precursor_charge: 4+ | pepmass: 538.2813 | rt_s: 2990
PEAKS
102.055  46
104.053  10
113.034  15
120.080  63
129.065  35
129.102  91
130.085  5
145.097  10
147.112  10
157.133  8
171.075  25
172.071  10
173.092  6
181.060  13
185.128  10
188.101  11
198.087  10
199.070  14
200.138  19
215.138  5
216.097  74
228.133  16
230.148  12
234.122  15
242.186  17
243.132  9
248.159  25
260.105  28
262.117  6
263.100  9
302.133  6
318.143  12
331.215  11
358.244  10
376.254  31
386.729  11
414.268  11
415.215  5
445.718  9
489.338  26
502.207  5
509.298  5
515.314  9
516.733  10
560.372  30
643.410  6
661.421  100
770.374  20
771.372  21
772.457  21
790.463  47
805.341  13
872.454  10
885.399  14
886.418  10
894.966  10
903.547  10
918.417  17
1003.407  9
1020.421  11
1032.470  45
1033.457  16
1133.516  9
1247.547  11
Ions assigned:
147.112: y_1 +K
248.159: y_2 +T
376.254: y_3 +K
489.338: y_4 +I
560.372: y_5 +A
661.421: y_6 +T
331.215: y_6^2+
790.463: y_7 +E
903.547: y_8 +I
509.298: y_9^2+ +N
216.097: b_2 +TN
1133.516: b_10
129.102: y_1-18
130.085: y_1-17
230.148: y_2-18
358.244: y_3-18
643.410: y_6-18
772.457: y_7-18
386.729: y_7-18^2+
198.087: b_2-18
199.070: b_2-17
1003.407: b_9-17
502.207: b_9-17^2+
188.101: a_2
145.097: int TA-28
157.133: int AL-28
173.092: int TA
185.128: int AL
200.138: int LN-28
215.138: int IE-28
228.133: int LN
234.122: int NF-28
242.186: int IK
243.132: int IE
262.117: int NF
263.100: int FD
302.133: int ETA
414.268: int TAIK
415.215: int IETA
102.055: immonium E
120.080: immonium F
Proposed peptides:
- TNFDAERDALNIETAIKTK, probability 99%
Mods: none; Elemental formula: C92H152N26O33; Monoisotopic mass: 2149.1015 Da; Precursor error: -2.5 ppm; Explained intensity: 69%; Backbone bonds with an ion: 10 of 18; Observed mass: 2149.096 Da

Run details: This sample is of Homo sapiens origin. Sample conditions: material: cell lysate; method: SILAC, Q Exactive; silac pair: MCF-10A vs MCF-7. The experiment used HCD for fragmentation.